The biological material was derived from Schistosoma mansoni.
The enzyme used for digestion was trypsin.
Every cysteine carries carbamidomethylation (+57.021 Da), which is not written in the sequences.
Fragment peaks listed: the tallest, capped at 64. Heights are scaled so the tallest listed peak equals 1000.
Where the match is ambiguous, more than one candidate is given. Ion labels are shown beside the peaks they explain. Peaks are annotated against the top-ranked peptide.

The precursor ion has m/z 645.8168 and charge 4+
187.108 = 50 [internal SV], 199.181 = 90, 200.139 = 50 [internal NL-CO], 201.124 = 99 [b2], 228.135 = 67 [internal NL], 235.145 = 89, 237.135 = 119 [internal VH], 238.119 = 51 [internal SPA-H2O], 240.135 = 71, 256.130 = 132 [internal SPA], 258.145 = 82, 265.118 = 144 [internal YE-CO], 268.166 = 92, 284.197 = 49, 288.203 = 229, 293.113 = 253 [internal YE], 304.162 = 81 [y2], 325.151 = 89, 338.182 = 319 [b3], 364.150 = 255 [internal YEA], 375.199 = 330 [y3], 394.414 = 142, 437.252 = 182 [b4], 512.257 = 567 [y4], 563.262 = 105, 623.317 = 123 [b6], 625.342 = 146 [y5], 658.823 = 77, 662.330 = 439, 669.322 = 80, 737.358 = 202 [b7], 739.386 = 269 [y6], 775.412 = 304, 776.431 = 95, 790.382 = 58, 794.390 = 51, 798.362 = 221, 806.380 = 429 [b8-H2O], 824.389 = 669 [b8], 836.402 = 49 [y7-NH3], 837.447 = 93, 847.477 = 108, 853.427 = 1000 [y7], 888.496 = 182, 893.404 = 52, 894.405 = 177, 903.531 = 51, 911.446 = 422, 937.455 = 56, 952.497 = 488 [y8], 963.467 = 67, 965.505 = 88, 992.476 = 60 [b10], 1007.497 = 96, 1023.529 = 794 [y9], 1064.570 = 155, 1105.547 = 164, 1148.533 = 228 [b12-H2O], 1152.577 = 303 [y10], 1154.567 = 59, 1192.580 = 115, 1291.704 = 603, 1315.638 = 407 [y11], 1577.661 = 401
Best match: TVHVGENSPASSVYEAVNNLHAER (confidence 99%)
Mods: none; Chemical formula: C109H170N34O39; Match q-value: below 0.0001; Organism: Schistosoma mansoni; Measured neutral mass: 2579.238 Da; Order not shown by the fragments: T1-V2, G5-E6, P9-A10, S11-V13, E23-R24